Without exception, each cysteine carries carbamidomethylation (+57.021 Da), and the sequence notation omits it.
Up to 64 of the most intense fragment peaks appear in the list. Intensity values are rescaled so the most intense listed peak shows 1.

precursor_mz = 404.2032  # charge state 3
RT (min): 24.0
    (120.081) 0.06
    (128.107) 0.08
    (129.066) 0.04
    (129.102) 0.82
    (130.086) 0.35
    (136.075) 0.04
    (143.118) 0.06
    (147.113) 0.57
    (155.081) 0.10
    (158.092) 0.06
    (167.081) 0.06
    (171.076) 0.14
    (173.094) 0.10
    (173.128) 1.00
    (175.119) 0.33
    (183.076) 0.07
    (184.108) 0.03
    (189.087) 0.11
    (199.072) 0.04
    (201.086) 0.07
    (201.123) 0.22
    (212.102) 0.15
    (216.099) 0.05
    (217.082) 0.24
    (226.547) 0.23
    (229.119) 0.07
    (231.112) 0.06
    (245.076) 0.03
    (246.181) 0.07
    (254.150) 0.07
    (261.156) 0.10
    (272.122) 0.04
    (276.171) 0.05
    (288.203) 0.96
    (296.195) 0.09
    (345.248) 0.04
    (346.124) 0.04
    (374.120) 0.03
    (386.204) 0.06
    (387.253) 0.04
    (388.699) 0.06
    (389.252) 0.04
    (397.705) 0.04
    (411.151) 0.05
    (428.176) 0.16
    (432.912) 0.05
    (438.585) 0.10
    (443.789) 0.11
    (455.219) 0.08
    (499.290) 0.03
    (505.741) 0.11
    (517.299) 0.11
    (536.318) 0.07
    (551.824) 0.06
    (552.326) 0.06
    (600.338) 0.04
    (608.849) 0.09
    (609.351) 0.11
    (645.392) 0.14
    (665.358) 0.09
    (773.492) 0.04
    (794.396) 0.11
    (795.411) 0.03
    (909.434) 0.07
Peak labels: 147.113 [y1 +K], 261.156 [y2 +N], 389.252 [y3 +K], 536.318 [y4 +F], 665.358 [y5 +E], 794.396 [y6 +E], 397.705 [y6^2+], 909.434 [y7 +D], 455.219 [y7^2+], 505.741 [y8^2+ +T], 201.123 [b2 +SI], 129.102 [y1-18], 130.086 [y1-17], 388.699 [y6-18^2+], 173.128 [a2], 346.124 [int TDE], 374.120 [int DEE], 120.081 [Imm-F]
Possible sequences:
* SITDEEFKNK	99%
Calculated mass: 1209.5877 Da
Explained intensity: 45%
Backbone bonds with an ion: 8 of 9
From protein: Methenyl tetrahydrofolate cyclohydrolase (Ferpe_1443, H9UDC1)
Taxon: Fervidobacterium pennivorans
Precursor neutral mass: 1209.588 Da

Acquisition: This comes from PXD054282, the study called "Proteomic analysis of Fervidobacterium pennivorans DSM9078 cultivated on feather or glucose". This sample is of Fervidobacterium pennivorans DSM 9078 origin. Sample details: strain: DSM 9078; genome: CP003260. The proteins had been digested by trypsin. Measured on Orbitrap Exploris 480.